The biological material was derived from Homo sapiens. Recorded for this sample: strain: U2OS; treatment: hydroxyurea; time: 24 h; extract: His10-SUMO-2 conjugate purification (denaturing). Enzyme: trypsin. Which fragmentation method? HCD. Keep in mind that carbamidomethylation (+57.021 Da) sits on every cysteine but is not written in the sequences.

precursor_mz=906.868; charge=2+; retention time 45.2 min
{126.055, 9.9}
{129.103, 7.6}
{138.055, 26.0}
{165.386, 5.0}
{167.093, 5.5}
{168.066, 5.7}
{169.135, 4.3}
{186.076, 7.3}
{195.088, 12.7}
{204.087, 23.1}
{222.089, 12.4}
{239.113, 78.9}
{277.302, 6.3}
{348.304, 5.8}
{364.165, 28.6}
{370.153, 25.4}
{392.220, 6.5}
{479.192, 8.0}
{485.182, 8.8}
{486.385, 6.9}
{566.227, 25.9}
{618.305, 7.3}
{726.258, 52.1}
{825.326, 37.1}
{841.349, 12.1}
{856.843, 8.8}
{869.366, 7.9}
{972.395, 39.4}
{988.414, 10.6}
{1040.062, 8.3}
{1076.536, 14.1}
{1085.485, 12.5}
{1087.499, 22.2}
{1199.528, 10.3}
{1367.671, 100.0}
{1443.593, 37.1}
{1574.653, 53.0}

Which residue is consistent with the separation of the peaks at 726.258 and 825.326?
The distance between the peaks is 99.068, which fits the residue mass of valine (V), 99.068.

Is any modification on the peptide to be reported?
Negative.

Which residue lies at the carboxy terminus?
Lysine, symbol K.

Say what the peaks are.
b2+ = 239.113, y13+ = 1574.653, y6+ = 726.258, y8+ = 972.395, y7+ = 825.326, y12+ = 1443.593, y3+ = 364.165, y5+ = 566.227, b3+ = 370.153, b9+ = 1087.499, y9+ = 1085.485, b7+ = 841.349, b8+ = 988.414, y10+ = 1199.528, b4+ = 485.182, y4+ = 479.192, y1-H2O+ = 129.103

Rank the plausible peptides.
{"THMDENLFVCSDCGK": 0.99}

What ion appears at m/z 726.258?
That peak, m/z 726.258, is y6+: the last 6 residues (CSDCGK), charge 1+.

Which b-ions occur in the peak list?
b2, b3, b4, b7, b8 and b9.

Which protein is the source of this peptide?
Zinc finger protein 629 (ZNF629, Q9UEG4), residues 507 to 521.